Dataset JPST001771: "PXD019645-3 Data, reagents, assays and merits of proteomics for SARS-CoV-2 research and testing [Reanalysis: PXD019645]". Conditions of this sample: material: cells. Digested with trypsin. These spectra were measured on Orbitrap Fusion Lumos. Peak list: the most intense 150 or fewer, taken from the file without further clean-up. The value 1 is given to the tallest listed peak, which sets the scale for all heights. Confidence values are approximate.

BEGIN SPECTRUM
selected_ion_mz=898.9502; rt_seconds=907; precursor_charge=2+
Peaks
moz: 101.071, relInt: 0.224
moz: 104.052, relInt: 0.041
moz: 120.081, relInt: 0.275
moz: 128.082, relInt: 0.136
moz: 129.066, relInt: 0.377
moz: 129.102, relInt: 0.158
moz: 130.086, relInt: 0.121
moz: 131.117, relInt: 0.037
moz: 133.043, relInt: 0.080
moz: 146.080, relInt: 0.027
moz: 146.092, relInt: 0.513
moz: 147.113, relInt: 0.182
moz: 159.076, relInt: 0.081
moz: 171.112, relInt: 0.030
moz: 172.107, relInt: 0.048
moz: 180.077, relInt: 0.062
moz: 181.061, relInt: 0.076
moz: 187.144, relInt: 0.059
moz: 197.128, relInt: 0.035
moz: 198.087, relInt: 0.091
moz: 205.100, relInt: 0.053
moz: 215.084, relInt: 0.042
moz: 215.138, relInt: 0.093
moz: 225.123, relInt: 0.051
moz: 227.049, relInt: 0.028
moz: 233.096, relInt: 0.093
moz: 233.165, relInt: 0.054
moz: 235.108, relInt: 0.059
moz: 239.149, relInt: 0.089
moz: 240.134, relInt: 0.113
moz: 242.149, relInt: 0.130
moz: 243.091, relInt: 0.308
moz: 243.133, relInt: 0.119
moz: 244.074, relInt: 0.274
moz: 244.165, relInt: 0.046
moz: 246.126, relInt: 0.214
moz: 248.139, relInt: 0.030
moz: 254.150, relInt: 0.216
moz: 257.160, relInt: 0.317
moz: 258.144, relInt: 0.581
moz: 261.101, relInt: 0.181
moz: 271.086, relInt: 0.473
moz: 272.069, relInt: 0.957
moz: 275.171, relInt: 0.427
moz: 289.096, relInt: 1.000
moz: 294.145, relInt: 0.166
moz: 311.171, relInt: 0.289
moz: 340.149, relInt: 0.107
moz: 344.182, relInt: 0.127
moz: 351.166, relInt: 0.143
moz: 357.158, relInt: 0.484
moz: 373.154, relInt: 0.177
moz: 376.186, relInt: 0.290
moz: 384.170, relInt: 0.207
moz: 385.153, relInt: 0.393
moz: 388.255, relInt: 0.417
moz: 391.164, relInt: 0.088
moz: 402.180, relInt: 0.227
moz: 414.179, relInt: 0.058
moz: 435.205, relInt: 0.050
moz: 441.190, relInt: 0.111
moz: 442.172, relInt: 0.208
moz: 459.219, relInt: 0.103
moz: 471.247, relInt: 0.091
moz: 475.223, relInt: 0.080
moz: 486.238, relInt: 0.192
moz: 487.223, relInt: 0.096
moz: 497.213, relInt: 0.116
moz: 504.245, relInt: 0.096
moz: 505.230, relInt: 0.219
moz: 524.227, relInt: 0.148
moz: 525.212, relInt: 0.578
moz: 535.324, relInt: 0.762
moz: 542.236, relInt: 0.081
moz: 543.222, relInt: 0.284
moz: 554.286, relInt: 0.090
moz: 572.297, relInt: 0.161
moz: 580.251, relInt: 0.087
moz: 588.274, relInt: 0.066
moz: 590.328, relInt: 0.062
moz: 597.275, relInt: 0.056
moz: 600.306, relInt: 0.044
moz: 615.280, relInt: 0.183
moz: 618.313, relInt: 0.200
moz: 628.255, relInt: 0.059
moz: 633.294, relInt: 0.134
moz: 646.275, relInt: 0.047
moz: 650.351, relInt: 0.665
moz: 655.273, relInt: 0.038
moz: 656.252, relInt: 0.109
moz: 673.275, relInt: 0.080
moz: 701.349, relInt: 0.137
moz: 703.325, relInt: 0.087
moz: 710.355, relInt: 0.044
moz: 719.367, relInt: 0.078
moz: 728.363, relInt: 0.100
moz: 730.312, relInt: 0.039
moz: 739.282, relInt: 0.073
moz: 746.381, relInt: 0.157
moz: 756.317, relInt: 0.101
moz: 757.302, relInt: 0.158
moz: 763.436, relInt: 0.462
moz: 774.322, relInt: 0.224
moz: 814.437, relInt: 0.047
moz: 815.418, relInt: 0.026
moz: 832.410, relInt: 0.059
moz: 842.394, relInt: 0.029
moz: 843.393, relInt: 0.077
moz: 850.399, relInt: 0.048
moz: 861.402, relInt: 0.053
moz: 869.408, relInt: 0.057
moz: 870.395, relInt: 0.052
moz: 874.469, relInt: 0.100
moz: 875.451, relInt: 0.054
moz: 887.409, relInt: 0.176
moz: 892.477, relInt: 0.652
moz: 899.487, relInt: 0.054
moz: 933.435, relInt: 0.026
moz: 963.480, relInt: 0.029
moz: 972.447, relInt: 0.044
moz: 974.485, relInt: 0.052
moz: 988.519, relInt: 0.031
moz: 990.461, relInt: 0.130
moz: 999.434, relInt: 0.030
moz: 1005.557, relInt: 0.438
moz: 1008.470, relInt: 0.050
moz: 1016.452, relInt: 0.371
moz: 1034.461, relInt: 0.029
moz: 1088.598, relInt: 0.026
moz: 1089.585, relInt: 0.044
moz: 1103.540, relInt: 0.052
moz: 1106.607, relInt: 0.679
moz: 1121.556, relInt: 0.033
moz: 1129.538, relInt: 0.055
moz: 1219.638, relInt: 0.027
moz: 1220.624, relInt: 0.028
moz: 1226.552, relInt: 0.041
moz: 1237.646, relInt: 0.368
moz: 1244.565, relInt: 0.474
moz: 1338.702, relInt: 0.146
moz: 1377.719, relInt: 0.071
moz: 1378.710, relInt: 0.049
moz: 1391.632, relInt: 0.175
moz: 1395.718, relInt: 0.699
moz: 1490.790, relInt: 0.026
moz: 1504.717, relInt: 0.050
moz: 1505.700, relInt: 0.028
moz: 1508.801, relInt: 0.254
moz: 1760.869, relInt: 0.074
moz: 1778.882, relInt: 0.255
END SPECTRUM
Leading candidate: QC[Carbamidomethyl]IGTMTIEIDFLQK (confidence 99%)
Chemical formula: C78H129N19O25S2 | Theoretical neutral mass: 1795.8848 Da | Share of listed intensity explained: 63% | Stretches of unproven order: Q1-C2
Marked peaks: 147.113 (y1), 275.171 (y2), 388.255 (y3), 535.324 (y4), 650.351 (y5), 763.436 (y6), 892.477 (y7), 1005.557 (y8), 1106.607 (y9), 1237.646 (y10), 1338.702 (y11), 1395.718 (y12), 1508.801 (y13), 289.096 (b2), 402.180 (b3), 1034.461 (b9), 129.102 (y1-H2O), 130.086 (y1-NH3), 257.160 (y2-H2O), 258.144 (y2-NH3), 874.469 (y7-H2O), 875.451 (y7-NH3), 1088.598 (y9-H2O), 1089.585 (y9-NH3), 1219.638 (y10-H2O), 1220.624 (y10-NH3), 1377.719 (y12-H2O), 1490.790 (y13-H2O), 271.086 (b2-H2O), 272.069 (b2-NH3), 384.170 (b3-H2O), 385.153 (b3-NH3), 441.190 (b4-H2O), 442.172 (b4-NH3), 542.236 (b5-H2O), 543.222 (b5-NH3), 673.275 (b6-H2O), 774.322 (b7-H2O), 887.409 (b8-H2O), 1016.452 (b9-H2O), 1129.538 (b10-H2O), 1244.565 (b11-H2O), 1391.632 (b12-H2O), 1504.717 (b13-H2O), 1505.700 (b13-NH3), 101.071 (a1), 261.101 (a2), 159.076 (GT internal), 171.112 (IG internal), 187.144 (TI-CO internal), 197.128 (TI-H2O internal), 205.100 (TM-CO internal), 215.084 (TM-H2O internal), 215.138 (TI internal), 225.123 (IE-H2O internal), 233.096 (TM internal), 242.149 (LQ internal), 243.133 (IE internal), 344.182 (TIE internal), 376.186 (IDF internal), 391.164 (GTMT internal), 471.247 (IEID internal), 475.223 (MTIE internal), 504.245 (DFLQ internal), 505.230 (EIDF internal), 104.052 (immonium M), 120.081 (immonium F), 133.043 (immonium C(cam))